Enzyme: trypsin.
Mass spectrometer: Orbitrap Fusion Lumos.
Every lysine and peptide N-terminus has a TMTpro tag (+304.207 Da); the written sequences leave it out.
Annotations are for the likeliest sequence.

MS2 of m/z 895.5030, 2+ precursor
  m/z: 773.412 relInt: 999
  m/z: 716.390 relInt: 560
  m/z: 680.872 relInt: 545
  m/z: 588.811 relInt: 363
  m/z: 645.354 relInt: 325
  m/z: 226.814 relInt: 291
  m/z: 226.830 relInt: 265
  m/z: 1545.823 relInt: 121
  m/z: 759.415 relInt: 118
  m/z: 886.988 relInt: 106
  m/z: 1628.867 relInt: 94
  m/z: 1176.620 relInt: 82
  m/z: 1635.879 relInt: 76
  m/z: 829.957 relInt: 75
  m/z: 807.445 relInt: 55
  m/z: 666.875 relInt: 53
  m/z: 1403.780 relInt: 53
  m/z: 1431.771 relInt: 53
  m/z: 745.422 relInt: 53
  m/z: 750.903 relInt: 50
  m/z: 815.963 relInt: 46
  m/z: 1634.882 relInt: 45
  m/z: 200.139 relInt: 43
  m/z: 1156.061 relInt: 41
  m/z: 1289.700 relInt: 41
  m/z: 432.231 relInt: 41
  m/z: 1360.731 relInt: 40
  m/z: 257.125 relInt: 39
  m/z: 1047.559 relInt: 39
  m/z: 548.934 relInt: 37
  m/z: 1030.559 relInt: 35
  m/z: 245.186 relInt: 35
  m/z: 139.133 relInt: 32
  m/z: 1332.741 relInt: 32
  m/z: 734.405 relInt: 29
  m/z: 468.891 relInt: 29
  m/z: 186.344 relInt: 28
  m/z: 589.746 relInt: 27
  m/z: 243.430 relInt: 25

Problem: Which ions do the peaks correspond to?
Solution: {"b12^2": 773.412, "b11^2": 716.390, "b10^2": 680.872, "b8^2": 588.811, "b9^2": 645.354, "b12": 1545.823, "parent-NH3^2": 886.988, "b8": 1176.620, "b13^2": 829.957, "a11": 1403.780, "b11": 1431.771, "b9": 1289.700, "b10": 1360.731, "internal-AAN": 257.125, "b7": 1047.559, "b7-NH3": 1030.559, "y2": 245.186, "a10": 1332.741, "b4": 734.405}

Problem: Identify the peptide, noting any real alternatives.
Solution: GERSELAELAANIL (0.99)